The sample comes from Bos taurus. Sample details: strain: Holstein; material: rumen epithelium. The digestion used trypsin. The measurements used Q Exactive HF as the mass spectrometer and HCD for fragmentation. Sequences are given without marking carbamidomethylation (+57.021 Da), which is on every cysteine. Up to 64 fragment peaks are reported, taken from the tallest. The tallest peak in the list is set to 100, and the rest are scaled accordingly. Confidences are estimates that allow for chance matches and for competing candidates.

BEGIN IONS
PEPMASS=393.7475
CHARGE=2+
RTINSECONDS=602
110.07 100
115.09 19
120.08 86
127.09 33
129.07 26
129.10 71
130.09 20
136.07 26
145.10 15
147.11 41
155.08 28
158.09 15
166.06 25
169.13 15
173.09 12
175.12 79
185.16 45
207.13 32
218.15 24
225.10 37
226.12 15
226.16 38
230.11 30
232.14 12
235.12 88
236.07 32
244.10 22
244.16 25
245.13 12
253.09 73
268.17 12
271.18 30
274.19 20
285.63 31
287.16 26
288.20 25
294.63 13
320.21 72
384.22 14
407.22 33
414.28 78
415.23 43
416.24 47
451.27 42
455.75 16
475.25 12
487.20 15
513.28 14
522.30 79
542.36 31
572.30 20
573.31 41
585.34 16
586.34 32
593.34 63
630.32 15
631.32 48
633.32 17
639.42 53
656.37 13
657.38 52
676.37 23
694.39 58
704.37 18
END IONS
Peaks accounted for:
120.08,F immonium
414.28,y4
320.21,y6 2+
129.10,y1-H2O
639.42,y6
147.11,y1
542.36,y5
218.15,y2
130.09,y1-NH3
245.13,b2
Proposed peptides:
  FPKPVAK (99%)
PTMs: none
Chemical formula: C39H63N9O8
Monoisotopic mass: 785.4800 Da
Precursor error: +0.6 ppm
Protein: Chromosome 23 C6orf132 homolog (C23H6orf132, A0A3Q1LLX1)
Residues: 614-620
Organism: Bos taurus
Observed mass: 785.480 Da
Residues whose order the peaks leave open: P4-V5